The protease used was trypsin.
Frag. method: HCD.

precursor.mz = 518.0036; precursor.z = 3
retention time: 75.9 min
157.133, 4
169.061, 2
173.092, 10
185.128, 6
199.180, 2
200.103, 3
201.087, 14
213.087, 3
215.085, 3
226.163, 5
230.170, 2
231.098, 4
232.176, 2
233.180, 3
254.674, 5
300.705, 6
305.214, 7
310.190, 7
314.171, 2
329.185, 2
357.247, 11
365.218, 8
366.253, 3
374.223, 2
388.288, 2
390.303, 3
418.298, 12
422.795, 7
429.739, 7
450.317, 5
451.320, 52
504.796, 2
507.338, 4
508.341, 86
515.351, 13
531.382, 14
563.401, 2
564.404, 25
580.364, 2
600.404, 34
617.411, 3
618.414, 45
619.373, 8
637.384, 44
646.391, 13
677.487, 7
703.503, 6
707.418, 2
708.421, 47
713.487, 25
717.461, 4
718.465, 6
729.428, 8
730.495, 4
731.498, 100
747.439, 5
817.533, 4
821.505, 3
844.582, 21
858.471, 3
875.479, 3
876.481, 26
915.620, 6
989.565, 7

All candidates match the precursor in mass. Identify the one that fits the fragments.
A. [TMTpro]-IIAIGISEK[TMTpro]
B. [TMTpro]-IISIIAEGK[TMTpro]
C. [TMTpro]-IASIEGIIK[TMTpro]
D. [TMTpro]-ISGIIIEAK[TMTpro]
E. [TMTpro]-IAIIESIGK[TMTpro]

Answer: B, [TMTpro]-IISIIAEGK[TMTpro]. Matched b and y ions per candidate: 5 for A, 13 for B, 5 for C, 3 for D and 5 for E.

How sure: secure
Peak labels: 731.498: b4, 508.341: y2, 451.320: y1, 708.421: y4, 618.414: b3, 637.384: y3, 600.404: b3-H2O, 713.487: b4-H2O, 844.582: b5, 531.382: b2, 201.087: internal-AE, 418.298: b1, 173.092: internal-AE-CO, 619.373: y3-H2O, 305.214: cleaved tag, 310.190: y3-H2O++, 703.503: a4, 185.128: internal-IA, 915.620: b6, 226.163: y1++, 254.674: y2++, 157.133: internal-IA-CO, 821.505: y5, 390.303: a1, 314.171: internal-IAE